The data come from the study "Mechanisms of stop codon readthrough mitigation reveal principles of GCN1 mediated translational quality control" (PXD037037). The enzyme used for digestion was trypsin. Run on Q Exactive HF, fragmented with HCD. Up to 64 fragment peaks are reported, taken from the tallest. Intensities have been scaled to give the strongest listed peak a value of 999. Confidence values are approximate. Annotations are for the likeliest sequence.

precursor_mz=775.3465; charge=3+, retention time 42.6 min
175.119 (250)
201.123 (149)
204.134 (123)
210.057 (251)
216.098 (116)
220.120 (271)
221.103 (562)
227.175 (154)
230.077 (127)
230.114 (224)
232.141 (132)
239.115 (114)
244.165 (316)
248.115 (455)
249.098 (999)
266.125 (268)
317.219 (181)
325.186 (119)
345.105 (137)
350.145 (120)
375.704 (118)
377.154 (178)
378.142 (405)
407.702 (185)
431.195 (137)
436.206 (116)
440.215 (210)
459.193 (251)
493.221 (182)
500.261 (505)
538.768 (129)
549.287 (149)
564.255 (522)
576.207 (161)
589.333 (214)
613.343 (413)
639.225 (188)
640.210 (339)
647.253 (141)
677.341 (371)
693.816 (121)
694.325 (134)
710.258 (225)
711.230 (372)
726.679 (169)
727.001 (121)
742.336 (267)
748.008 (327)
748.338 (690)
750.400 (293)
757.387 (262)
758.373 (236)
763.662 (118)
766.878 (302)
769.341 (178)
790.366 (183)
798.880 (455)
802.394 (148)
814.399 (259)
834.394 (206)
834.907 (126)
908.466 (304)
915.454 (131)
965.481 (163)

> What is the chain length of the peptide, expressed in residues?
20 residues.

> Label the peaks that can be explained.
- 175.119: y1 +R
- 232.141: y2 +G
- 493.221: y4 +NM[Oxidation]
- 564.255: y5 +A
- 677.341: y6 +L
- 814.399: y7 +H
- 407.702: y7++
- 915.454: y8 +T
- 693.816: y12++
- 798.880: y14++ +PI
- 834.394: y15++ +A
- 266.125: b2 +QH
- 500.261: y5-CH4SO
- 613.343: y6-CH4SO
- 750.400: y7-CH4SO
- 375.704: y7-CH4SO++
- 766.878: y14-CH4SO++
- 790.366: y14-NH3++
- 248.115: b2-H2O
- 249.098: b2-NH3
- 377.154: b3-H2O
- 378.142: b3-NH3
- 639.225: b5-H2O
- 640.210: b5-NH3
- 710.258: b6-H2O
- 769.341: parent-H2O+++
- 216.098: int. NT
- 221.103: int. TH-H2O
- 230.077: int. ND
- 239.115: int. TH
- 325.186: int. PIN
- 440.215: int. PIND

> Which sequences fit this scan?
QHEM[Oxidation]DAPINDQNTHLANM[Oxidation]GR
How sure: almost certain

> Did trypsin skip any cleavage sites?
Count: 0.

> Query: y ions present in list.
y1, y2, y4, y5, y6, y7, y8, y12, y14 and y15.

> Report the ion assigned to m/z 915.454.
The identity of the m/z 915.454 peak is y8: the last 8 residues (THLANMGR), charge 1+.